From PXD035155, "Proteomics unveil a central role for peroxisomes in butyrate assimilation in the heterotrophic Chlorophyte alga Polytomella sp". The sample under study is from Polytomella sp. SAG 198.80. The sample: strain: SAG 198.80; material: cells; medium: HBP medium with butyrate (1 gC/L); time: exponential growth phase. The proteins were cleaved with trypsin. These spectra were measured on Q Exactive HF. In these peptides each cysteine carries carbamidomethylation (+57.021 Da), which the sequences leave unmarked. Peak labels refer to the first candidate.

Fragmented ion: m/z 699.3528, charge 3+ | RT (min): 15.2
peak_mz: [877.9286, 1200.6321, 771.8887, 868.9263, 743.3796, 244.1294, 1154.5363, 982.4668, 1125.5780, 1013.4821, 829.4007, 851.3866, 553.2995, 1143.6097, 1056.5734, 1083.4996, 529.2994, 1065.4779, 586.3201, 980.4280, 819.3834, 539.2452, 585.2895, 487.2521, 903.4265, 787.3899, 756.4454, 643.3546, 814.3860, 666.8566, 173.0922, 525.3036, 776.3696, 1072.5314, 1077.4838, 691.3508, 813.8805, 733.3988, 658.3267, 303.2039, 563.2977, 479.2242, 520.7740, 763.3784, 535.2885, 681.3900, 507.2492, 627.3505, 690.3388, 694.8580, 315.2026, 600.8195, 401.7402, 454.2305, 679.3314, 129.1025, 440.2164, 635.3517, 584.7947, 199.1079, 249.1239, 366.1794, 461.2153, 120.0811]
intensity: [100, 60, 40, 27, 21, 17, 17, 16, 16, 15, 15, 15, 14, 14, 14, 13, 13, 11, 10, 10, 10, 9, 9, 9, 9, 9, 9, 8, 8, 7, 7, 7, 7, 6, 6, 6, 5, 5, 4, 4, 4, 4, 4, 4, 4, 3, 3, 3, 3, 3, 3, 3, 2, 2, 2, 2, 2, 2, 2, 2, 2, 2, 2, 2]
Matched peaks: 129.1025 y1-H2O, 173.0922 b2, 244.1294 b3, 366.1794 int PNGP, 487.2521 y5, 563.2977 y11-H2O 2+, 600.8195 y12 2+, 643.3546 y6, 691.3508 b8-NH3, 694.8580 y14 2+, 743.3796 y15 2+, 756.4454 y7, 763.3784 y16-NH3 2+, 771.8887 y16 2+, 868.9263 y18-NH3 2+, 1056.5734 y10, 1143.6097 y11, 1200.6321 y12
Leading candidate: TAAVPNGPGMGSSNVIRPGEGK (confident, 99%)
Modifications: none; Monoisotopic mass: 2095.0480 Da; Error: -5.5 ppm; Explained intensity: 37%; Backbone bonds with an ion: 11 of 21; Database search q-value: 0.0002; Observed mass: 2095.037 Da; Residues the ladder does not order: T1-A2, V4-N6, G9-M10, S13-V15, P18-K22